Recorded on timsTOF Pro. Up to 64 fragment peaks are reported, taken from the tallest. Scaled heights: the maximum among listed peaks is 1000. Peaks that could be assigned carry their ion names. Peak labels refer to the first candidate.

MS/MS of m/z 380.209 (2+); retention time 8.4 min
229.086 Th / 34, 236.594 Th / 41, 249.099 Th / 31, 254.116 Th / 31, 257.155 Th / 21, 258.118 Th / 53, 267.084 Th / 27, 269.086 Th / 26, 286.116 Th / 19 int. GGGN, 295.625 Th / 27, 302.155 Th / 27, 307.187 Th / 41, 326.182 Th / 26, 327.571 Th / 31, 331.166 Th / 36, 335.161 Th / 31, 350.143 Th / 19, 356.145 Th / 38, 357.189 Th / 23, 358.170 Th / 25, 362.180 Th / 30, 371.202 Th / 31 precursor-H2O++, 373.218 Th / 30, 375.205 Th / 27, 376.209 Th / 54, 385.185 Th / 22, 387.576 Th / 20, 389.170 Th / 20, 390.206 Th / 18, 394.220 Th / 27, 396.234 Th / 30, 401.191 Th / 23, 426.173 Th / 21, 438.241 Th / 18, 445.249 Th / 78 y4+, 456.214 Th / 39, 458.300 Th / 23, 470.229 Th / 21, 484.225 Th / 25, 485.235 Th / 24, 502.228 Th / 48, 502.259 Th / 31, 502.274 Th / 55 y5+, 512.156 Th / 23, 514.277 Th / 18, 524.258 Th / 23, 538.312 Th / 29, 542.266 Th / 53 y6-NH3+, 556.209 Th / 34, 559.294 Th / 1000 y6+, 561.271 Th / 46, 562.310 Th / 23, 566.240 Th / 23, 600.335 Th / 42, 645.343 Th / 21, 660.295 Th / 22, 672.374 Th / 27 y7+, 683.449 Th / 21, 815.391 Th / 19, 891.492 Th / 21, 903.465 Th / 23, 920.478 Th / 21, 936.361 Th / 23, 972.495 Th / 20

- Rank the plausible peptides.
  - SIGGGNVR - 99%